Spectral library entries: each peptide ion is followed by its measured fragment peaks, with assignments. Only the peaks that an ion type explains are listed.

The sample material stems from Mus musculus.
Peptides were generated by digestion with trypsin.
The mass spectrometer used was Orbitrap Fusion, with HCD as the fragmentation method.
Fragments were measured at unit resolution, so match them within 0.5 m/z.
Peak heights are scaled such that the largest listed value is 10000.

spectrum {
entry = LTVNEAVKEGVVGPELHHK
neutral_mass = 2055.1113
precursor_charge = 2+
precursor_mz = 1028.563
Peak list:
129.17 : 1523 (y1-H2O)
266.25 : 1590 (y2-H2O)
284.17 : 5188 (y2)
421.25 : 2789 (y3)
428.22 : 1788 (b4)
534.35 : 2386 (y4)
610.35 : 2387 (b6-H2O)
628.41 : 2122 (b6)
656.40 : 1547 (y12-H2O²⁺)
709.46 : 1603 (b7-H2O)
727.46 : 1817 (b7)
760.45 : 2707 (y6)
817.51 : 7529 (y7)
818.54 : 3233 (y7 isotope)
872.23 : 3459 (y16²⁺)
887.17 : 1932 (b17²⁺)
916.53 : 4370 (y8)
921.85 : 3196 (y17²⁺)
1019.88 : 10000 (precursor-H2O²⁺)
1072.67 : 5525 (y10)
1140.67 : 1729 (b11)
1201.73 : 4494 (y11)
1202.72 : 3481 (y11 isotope)
1239.74 : 1836 (b12)
1240.74 : 1716 (b12 isotope)
1329.77 : 5222 (y12)
1330.77 : 4348 (y12 isotope)
}
Probability correct: 0.99

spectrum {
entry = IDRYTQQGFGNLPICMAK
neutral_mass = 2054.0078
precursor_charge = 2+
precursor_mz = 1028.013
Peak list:
129.14 : 3125 (y1-H2O)
136.10 : 2602 (imm. Y)
147.12 : 2288 (y1)
218.12 : 2033 (y2)
349.21 : 2015 (y3)
452.23 : 4701 (y4)
641.02 : 1850 (b11²⁺)
662.34 : 10000 (y6)
697.45 : 4105 (b12²⁺)
777.42 : 2382 (b6)
905.45 : 2227 (b7)
913.87 : 3591 (y16²⁺)
946.56 : 2725 (y9)
1018.81 : 2904 (precursor-H2O²⁺)
1109.60 : 2748 (b9)
1280.62 : 3124 (b11)
1393.66 : 6547 (b12)
1394.61 : 3079 (b12 isotope)
}
Probability correct: 0.99